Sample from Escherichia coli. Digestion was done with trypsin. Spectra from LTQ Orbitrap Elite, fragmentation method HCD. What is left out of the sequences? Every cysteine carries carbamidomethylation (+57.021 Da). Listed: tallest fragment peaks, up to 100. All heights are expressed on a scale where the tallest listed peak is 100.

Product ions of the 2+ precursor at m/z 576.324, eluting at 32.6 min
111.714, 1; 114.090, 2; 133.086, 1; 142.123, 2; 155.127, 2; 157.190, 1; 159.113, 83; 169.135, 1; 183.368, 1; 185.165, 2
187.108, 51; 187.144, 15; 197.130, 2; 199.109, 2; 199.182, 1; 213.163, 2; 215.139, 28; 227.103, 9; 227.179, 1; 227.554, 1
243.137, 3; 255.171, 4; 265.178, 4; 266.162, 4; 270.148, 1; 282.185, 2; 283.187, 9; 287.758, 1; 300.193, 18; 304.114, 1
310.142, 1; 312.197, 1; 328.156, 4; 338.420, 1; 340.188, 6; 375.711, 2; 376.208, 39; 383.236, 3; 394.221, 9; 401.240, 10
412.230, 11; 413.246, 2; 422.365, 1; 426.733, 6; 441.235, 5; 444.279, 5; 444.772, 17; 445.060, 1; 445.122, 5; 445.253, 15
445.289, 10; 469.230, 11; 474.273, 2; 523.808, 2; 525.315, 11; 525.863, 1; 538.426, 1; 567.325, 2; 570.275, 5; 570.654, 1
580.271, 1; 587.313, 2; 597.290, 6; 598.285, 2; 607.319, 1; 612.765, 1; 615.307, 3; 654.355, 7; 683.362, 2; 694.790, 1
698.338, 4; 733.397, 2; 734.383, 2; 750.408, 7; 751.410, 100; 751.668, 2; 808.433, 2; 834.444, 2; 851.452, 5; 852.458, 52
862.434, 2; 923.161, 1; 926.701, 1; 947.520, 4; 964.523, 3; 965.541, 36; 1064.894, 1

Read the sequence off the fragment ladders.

Neutral precursor mass: 1150.633 Da, from m/z 576.324 at charge 2+.

Series: y; read from: C-terminus; start: water plus a proton (19.018):
y1 155.127: +136.109 = K(+8.01)
y2 283.187: +128.060 = Q
y3 412.230: +129.043 = E
y4 525.315: +113.085 = L/I
y5 654.355: +129.040 = E
y6 751.410: +97.055 = P
y7 852.458: +101.048 = T
y8 965.541: +113.083 = L/I
From the end of the y ladder to the whole peptide (MH+): 186.10 = a gap that fits S + V (order open)

b series, reading in from the N-terminus, initial value a proton (1.007):
b2 187.108: +186.101 = a gap that fits S + V (order open)
b3 300.193: +113.085 = L/I
b4 401.240: +101.047 = T

These singly charged ions give only part of the sequence: <186.101>LTPELEQK[Label:13C(6)15N(2)]. Leu and Ile weigh the same, so both are written L.

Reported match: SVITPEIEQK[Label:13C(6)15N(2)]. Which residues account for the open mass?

Gap 186.101 -> SV (186.100)
Calculated mass 1150.633 Da; observed 1150.633 Da.

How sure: 99%
Annotated peaks: 751.410 is y6 | 159.113 is a2 | 852.458 is y7 | 187.108 is b2 | 376.208 is y6++ | 965.541 is y8 | 215.139 is internal IT | 300.193 is b3 | 187.144 is internal IT-CO | 412.230 is y3 | 525.315 is y4 | 469.230 is internal PEIE | 401.240 is b4 | 283.187 is y2 | 227.103 is internal PE | 394.221 is y3-H2O | 654.355 is y5 | 426.733 is y7++ | 597.290 is internal PEIEQ | 340.188 is internal PEI | 441.235 is internal ITPE | 851.452 is b8-H2O | 328.156 is internal TPE | 265.178 is y2-H2O | 266.162 is y2-NH3 | 243.137 is internal EI | 197.130 is internal IT-H2O | 734.383 is y6-NH3 | 567.325 is precursor-H2O++ | 733.397 is y6-H2O | 474.273 is y8-H2O++ | 282.185 is b3-H2O | 155.127 is y1 | 213.163 is internal VI | 834.444 is y7-H2O | 523.808 is y9-H2O++ | 598.285 is internal PEIEQ 13C | 199.109 is internal TP | 185.165 is internal VI-CO | 312.197 is internal ITP | 310.142 is internal TPE-H2O